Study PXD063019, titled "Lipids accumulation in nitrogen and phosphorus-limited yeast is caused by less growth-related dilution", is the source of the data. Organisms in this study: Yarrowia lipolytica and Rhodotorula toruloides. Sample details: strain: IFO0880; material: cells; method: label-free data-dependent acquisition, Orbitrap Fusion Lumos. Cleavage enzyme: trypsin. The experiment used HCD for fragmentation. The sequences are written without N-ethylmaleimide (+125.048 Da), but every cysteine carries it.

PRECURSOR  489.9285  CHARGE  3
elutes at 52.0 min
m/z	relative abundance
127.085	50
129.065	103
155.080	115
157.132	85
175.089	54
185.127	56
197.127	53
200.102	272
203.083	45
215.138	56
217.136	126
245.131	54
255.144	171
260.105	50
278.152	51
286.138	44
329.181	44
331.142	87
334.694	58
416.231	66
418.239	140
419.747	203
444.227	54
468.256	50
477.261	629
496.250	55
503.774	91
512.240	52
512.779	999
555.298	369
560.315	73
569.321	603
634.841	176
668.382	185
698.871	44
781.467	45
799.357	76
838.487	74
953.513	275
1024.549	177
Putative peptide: AGAMLAN[Deamidated]GLIHSGVR (prob. 99%)
Modifications: deamidation on N7; Theoretical neutral mass: 1466.7664 Da; Bonds covered: 11 of 14; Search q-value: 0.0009; Observed mass: 1466.764 Da
Marked peaks: 129.065 (b2); 157.132 (int(LA-CO)); 175.089 (int(AM-CO)); 185.127 (int(LA)); 200.102 (b3); 203.083 (int(AM)); 217.136 (int(ML-CO)); 245.131 (int(ML)); 260.105 (int(GAM)); 278.152 (y5 2+); 286.138 (int(N[Deamidated]GL)); 331.142 (b4); 334.694 (y6 2+); 416.231 (a5); 418.239 (y4); 419.747 (y8 2+); 444.227 (b5); 468.256 (y9-H2O 2+); 477.261 (y9 2+); 503.774 (y10-H2O 2+); 512.779 (y10 2+); 555.298 (y5); 560.315 (y11-H2O 2+); 569.321 (y11 2+); 634.841 (y12 2+); 668.382 (y6); 698.871 (y14 2+); 781.467 (y7); 838.487 (y8); 953.513 (y9); 1024.549 (y10)